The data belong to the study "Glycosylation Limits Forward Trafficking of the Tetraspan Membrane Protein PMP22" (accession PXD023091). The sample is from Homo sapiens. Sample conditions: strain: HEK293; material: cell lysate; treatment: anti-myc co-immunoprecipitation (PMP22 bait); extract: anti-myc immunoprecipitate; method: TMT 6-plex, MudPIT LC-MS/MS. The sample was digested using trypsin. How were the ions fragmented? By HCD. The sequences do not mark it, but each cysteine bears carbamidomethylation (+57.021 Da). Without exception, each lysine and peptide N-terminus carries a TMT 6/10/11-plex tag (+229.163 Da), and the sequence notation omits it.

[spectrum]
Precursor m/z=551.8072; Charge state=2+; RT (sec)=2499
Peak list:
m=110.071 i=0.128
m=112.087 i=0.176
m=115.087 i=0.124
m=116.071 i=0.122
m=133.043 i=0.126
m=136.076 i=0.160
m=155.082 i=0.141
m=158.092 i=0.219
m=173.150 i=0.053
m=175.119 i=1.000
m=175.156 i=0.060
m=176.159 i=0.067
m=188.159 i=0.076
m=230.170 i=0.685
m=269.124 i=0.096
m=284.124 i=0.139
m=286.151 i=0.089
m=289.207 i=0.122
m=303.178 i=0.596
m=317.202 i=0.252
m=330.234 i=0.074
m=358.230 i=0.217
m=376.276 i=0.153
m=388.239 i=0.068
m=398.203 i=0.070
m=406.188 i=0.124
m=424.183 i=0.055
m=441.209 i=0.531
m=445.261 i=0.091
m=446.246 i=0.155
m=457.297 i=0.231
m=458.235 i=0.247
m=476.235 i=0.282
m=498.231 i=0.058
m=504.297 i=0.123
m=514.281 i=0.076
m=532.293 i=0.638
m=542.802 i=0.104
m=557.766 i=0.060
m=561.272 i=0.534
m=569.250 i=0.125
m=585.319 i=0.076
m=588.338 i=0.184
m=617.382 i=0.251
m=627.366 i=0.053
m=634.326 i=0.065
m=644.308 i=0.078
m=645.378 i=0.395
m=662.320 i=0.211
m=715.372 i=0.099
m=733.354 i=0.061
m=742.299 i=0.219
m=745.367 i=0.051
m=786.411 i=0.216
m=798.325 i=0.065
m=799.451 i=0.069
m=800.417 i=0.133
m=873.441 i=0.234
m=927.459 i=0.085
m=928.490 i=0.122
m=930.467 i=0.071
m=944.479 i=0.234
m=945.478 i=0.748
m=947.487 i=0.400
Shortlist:
1. SAGSIPGER - 99%
Modified residues: only the fixed ones
Chemical formula: C43[13C]4H80N13[15N]O16
Matched intensity: 46%
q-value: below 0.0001
From protein: Transcription factor p65 (RELA, Q04206)
Protein positions: 42-50
Matched peaks:
mz,ion
112.087,imm. R-17
158.092,y1-17
175.119,y1
230.170,cleaved tag
284.124,internal PGE
286.151,y2-18
289.207,a1
317.202,b1
388.239,b2
441.209,y4-17
445.261,b3
458.235,y4
504.297,a4
514.281,b4-18
532.293,b4
542.802,prec-18^2+
617.382,a5
627.366,b5-18
645.378,b5
715.372,y7
786.411,y8
799.451,b7
928.490,b8